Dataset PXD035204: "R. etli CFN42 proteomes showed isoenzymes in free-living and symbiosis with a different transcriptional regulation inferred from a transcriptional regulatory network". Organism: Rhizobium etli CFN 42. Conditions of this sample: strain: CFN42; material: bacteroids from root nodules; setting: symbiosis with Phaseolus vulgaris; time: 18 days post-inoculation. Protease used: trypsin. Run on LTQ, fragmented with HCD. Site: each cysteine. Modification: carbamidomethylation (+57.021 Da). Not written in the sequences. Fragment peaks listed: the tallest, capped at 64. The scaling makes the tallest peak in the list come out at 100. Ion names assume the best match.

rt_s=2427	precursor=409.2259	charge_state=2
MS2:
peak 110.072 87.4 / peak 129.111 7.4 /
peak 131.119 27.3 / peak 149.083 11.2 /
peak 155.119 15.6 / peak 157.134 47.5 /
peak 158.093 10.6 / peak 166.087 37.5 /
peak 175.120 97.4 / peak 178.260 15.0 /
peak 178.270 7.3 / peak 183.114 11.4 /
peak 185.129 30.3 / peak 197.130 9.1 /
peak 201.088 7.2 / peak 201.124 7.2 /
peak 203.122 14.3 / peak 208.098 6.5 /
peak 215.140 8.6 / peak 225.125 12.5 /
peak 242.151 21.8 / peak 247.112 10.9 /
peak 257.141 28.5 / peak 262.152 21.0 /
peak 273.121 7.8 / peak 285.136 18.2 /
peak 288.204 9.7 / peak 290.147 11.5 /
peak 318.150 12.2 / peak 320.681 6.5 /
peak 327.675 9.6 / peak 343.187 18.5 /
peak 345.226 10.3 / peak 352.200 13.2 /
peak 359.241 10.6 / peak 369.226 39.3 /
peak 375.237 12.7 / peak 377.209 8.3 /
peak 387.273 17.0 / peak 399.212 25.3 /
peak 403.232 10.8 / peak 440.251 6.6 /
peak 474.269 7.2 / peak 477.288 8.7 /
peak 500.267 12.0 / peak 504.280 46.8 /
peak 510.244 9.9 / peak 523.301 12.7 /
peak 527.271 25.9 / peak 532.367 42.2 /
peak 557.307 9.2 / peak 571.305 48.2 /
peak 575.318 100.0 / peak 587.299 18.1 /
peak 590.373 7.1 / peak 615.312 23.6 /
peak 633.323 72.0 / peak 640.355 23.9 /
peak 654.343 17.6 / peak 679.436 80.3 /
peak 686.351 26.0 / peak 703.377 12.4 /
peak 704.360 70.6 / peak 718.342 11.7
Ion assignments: 175.12 is y1; 290.15 is y2; 403.23 is y3; 504.28 is y4; 633.32 is y5; 704.36 is y6; 185.13 is b2; 158.09 is y1-NH3; 273.12 is y2-NH3; 615.31 is y5-H2O; 686.35 is y6-H2O; 157.13 is a2
First choice: IAETLDR
Match probability: 0.65
Alternatives: LAETIDR, 0.35
These differ only by I and L, which have the same mass.
Likely also present: VM[+15.9949]AMPPR, charge 2, m/z 409.21; its peaks: 247.11 is b2; 318.15 is b3; 369.23 is y3; 500.27 is y4; 571.31 is y5; 718.34 is y6